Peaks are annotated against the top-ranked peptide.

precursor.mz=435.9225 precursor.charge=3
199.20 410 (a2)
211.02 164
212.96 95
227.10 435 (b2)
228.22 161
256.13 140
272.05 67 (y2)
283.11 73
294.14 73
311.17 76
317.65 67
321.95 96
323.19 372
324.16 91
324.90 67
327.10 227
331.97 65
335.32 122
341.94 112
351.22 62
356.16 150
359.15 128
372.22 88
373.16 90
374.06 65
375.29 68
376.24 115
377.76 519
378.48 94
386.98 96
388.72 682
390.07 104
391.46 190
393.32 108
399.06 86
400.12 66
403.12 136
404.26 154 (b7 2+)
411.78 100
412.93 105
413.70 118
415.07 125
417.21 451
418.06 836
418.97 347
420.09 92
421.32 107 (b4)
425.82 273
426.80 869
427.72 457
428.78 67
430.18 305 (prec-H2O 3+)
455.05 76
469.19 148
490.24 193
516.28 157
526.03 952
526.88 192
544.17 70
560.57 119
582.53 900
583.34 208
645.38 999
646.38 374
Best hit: ILPPEKEGGLPR - 0.60

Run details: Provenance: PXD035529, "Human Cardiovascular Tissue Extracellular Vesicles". Sample conditions: organism: Homo sapiens; material: aortic valve tissue extracellular vesicles. Proteins were proteolysed with trypsin. Instrument and fragmentation method: Orbitrap Fusion Lumos, CID. Fragments were measured at unit resolution, so match them within 0.5 m/z.